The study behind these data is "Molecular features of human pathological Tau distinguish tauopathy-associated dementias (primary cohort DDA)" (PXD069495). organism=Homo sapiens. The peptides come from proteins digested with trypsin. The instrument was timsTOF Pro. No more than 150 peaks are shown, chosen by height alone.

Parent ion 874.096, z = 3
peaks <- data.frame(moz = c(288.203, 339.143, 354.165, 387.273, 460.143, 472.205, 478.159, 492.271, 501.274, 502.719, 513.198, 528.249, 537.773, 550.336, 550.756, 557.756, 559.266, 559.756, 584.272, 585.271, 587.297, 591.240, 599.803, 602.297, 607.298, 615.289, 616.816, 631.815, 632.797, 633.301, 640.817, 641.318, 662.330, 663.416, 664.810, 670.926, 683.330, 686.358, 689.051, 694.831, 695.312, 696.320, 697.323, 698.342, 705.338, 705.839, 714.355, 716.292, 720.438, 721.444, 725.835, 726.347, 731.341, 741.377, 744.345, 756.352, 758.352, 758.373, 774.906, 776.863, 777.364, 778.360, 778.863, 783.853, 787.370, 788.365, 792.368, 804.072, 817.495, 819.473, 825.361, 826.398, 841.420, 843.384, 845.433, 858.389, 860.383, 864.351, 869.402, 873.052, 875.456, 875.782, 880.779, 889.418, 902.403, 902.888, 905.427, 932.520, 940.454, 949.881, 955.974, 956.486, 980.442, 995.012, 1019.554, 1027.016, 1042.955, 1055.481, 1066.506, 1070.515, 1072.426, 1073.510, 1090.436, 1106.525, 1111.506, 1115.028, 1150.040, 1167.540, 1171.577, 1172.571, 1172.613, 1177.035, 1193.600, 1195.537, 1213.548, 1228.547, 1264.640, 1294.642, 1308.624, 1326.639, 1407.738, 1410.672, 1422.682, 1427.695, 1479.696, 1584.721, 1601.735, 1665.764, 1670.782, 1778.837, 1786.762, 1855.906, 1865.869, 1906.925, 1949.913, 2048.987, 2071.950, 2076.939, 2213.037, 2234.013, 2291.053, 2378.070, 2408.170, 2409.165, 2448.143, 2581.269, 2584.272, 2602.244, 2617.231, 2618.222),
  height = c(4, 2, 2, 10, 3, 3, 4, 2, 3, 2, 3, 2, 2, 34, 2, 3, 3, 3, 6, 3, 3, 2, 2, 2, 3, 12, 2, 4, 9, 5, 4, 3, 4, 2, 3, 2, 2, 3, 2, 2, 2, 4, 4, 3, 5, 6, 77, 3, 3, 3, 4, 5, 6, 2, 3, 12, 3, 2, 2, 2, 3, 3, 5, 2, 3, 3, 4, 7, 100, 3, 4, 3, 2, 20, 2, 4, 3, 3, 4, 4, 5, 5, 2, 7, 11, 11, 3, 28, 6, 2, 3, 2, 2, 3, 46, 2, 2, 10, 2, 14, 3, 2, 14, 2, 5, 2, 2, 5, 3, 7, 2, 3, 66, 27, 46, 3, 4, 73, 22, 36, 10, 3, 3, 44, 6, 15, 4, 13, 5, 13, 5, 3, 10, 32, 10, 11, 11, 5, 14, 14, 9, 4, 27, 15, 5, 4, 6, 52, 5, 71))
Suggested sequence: YNSHLVPEDGTLTC(pam)SDPGIYVLR
Probability: 0.99
Modifications: propionamide on C14; Molecular formula: C115H178N30O38S; Calculated mass: 2619.2639 Da; Backbone bonds with an ion: 16 of 22; Source protein: SEC14-like protein 2 (SEC14L2, O76054); Residues: 342-364; Species: Homo sapiens; Neutral mass: 2619.266 Da; Stretches of unproven order: Y1-L5, G10-T11, L22-R23
Annotated peaks:
* 288.203 = y2
* 339.143 = internal NSH
* 387.273 = y3
* 478.159 = internal TC(pam)SD
* 501.274 = y9-H2O^2
* 528.249 = b9^2
* 550.336 = y4
* 587.297 = a5
* 615.289 = b5
* 663.416 = y5
* 705.338 = b13-H2O^2
* 705.839 = b13-NH3^2
* 714.355 = b6
* 720.438 = y6
* 721.444 = y6 iso1
* 792.368 = b14-H2O^2
* 817.495 = y7
* 902.403 = b16^2
* 905.427 = y16^2
* 932.520 = y8
* 940.454 = b8
* 1019.554 = y9
* 1055.481 = b9
* 1193.600 = y10
* 1195.537 = b11-H2O
* 1213.548 = b11
* 1294.642 = y11
* 1308.624 = b12-H2O
* 1326.639 = b12
* 1407.738 = y12
* 1410.672 = b13-NH3
* 1427.695 = b13
* 1584.721 = b14-NH3
* 1601.735 = b14
* 1786.762 = b16-NH3
* 1906.925 = y17
* 2234.013 = b20